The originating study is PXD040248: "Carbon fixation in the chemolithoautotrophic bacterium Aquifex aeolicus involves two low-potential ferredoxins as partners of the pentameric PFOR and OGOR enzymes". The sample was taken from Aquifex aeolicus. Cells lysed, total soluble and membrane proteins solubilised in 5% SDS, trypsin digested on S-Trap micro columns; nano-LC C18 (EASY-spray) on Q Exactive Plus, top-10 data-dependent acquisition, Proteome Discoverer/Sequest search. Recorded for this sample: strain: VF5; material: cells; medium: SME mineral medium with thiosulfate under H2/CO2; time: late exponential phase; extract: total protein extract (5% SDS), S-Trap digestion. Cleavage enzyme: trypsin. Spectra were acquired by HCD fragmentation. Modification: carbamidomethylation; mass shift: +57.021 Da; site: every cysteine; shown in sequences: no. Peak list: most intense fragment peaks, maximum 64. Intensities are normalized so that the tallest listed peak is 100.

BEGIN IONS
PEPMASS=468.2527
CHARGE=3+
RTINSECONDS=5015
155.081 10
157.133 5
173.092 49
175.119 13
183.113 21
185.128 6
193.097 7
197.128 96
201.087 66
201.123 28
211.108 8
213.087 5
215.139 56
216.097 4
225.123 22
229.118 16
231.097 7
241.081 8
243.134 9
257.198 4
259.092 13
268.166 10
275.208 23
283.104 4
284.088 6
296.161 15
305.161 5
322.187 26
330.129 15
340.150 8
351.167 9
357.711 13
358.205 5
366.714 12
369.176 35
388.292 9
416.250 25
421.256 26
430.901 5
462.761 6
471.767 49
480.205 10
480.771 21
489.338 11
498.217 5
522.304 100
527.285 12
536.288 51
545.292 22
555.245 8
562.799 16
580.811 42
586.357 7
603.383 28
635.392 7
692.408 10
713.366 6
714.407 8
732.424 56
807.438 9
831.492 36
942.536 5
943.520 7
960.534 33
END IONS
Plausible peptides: {"ELAEEVENTIKK": "secure, 99%"}
Chemical formula: C60H103N15O23
Calculated mass: 1401.7351 Da
Error: +0.8 ppm
Backbone bonds with an ion: 9 of 11
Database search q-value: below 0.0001
Protein: DUF302 domain-containing protein (aq_598, O66857)
Protein positions: 112-123
Observed mass: 1401.736 Da
Explained peaks: 275.208 (y2) | 388.292 (y3) | 489.338 (y4) | 603.383 (y5) | 732.424 (y6) | 366.714 (y6^2) | 831.492 (y7) | 416.250 (y7^2) | 960.534 (y8) | 480.771 (y8^2) | 545.292 (y9^2) | 580.811 (y10^2) | 243.134 (b2) | 257.198 (y2-H2O) | 586.357 (y5-NH3) | 714.407 (y6-H2O) | 357.711 (y6-H2O^2) | 358.205 (y6-NH3^2) | 471.767 (y8-H2O^2) | 536.288 (y9-H2O^2) | 225.123 (b2-H2O) | 296.161 (b3-H2O) | 215.139 (a2) | 157.133 (internal-LA-CO) | 173.092 (internal-AE-CO) | 185.128 (internal-LA) | 201.087 (internal-AE) | 201.123 (internal-EV-CO) | 211.108 (internal-EV-H2O) | 216.097 (internal-NT) | 229.118 (internal-EV) | 231.097 (internal-EE-CO) | 241.081 (internal-EE-H2O) | 259.092 (internal-EE) | 330.129 (internal-AEE)